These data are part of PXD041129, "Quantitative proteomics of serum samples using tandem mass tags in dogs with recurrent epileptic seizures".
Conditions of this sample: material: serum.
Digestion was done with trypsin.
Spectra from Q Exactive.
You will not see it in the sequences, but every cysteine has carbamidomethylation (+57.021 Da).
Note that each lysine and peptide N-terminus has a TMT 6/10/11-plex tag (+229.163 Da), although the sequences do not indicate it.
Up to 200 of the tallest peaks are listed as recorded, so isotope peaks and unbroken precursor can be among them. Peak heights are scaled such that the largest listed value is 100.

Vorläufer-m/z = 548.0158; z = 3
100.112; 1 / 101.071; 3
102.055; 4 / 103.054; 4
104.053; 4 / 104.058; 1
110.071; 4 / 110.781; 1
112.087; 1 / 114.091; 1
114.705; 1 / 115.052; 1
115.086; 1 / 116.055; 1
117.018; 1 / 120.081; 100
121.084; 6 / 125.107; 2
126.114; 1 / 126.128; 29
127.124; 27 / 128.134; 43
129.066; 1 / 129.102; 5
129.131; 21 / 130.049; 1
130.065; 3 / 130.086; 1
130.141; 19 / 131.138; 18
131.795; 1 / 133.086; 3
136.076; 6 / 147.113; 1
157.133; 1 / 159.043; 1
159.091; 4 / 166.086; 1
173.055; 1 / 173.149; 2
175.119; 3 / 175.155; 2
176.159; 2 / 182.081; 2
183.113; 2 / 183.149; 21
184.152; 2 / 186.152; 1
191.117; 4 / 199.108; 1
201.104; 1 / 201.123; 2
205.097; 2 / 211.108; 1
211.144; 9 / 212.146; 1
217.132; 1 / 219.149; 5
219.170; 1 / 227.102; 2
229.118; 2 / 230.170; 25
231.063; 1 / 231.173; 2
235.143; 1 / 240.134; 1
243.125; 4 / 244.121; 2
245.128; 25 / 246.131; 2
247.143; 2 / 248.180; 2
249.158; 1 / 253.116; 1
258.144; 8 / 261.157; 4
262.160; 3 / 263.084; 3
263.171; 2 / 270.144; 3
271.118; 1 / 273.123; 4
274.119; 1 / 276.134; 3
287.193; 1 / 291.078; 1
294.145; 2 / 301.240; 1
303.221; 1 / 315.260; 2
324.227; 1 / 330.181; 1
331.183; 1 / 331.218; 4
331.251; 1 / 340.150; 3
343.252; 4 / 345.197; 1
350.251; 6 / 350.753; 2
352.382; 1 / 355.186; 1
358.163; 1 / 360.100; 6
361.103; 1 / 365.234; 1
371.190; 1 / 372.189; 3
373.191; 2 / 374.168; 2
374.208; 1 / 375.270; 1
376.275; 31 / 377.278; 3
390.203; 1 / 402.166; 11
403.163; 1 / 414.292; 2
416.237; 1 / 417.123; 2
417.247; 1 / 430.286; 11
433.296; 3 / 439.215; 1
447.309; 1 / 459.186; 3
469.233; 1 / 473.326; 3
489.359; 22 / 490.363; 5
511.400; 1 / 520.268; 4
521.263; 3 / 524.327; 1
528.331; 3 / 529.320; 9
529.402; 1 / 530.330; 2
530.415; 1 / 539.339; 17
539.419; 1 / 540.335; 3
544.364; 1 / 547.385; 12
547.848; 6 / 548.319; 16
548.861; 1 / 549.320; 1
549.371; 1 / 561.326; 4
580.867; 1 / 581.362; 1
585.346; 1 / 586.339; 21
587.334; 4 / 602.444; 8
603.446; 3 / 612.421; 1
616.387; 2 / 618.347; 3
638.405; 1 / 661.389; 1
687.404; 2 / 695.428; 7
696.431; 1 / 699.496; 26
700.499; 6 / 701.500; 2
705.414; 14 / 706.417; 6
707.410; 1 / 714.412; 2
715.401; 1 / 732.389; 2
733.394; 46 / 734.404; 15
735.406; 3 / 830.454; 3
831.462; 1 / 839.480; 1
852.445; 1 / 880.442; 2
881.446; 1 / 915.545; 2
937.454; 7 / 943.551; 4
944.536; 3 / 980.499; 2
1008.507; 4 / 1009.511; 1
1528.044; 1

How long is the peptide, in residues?
Its length is 11 residues.

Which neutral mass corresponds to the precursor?
1641.026 Da, from (m/z − 1.00728) × 3.

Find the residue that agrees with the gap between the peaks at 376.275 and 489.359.
Subtraction gives 113.084, which matches the residue mass of leucine or isoleucine (L/I) (113.084).

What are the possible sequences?
LADGFPLPLLK
Posterior probability: 0.99
Next best: none

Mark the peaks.
m/z 376.275: y1
m/z 489.359: y2
m/z 602.444: y3
m/z 699.496: y4
m/z 350.251: y4++
m/z 343.252: b1
m/z 414.292: b2
m/z 529.320: b3
m/z 586.339: b4
m/z 733.394: b5
m/z 830.454: b6
m/z 943.551: b7
m/z 715.401: b5-H2O
m/z 315.260: a1
m/z 705.414: a5
m/z 915.545: a7
m/z 173.055: internal DG
m/z 183.149: internal PL-CO
m/z 205.097: internal GF
m/z 211.144: internal PL
m/z 217.132: internal FP-CO
m/z 245.128: internal FP
m/z 324.227: internal LPL
m/z 120.081: imm(F)
m/z 230.170: intact tag
m/z 126.128: reporter
m/z 127.124: reporter
m/z 128.134: reporter
m/z 129.131: reporter
m/z 130.141: reporter
m/z 131.138: reporter
m/z 121.084: imm(F) isotope
m/z 184.152: internal PL-CO isotope
m/z 212.146: internal PL isotope
m/z 231.173: intact tag isotope
m/z 246.131: internal FP isotope
m/z 350.753: y4++ isotope
m/z 377.278: y1 isotope
m/z 490.363: y2 isotope
m/z 603.446: y3 isotope
m/z 700.499: y4 isotope
m/z 701.500: y4 2nd isotope
m/z 706.417: a5 isotope
m/z 734.404: b5 isotope
m/z 735.406: b5 2nd isotope
m/z 831.462: b6 isotope

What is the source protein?
Lipopolysaccharide-binding protein (LBP, A0A8C0T6S1), residues 444 to 454.